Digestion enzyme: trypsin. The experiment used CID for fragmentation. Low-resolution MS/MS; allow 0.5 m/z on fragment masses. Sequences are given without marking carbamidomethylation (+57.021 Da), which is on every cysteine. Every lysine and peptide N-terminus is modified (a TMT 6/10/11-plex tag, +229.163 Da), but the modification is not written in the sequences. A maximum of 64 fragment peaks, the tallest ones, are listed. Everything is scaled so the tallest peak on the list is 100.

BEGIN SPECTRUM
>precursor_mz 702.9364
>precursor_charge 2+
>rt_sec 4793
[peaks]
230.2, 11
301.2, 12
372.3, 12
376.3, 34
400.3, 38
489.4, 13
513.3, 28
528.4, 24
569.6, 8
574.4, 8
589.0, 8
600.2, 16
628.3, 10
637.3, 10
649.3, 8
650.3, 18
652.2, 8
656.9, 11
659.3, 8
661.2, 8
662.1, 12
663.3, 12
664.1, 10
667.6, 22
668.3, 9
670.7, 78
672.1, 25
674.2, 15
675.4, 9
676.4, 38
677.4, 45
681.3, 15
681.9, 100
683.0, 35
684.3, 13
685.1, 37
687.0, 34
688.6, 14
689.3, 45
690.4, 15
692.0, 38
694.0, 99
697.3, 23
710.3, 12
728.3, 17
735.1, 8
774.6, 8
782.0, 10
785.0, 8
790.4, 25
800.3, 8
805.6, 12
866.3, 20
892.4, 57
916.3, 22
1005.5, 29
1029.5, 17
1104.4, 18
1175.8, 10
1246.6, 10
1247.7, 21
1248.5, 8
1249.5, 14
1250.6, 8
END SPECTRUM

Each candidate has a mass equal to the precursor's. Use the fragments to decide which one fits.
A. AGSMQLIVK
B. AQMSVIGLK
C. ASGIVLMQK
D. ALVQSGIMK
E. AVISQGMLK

Choose E, AVISQGMLK.

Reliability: 0.99
Labelled peaks: 301.2 [b1], 372.3 [a2], 376.3 [y1], 400.3 [b2], 489.4 [y2], 513.3 [b3], 600.2 [b4], 677.4 [y4], 694.0 [prec-H2O++], 710.3 [b5-H2O], 728.3 [b5], 805.6 [y5], 892.4 [y6], 916.3 [b7], 1005.5 [y7], 1029.5 [b8], 1104.4 [y8]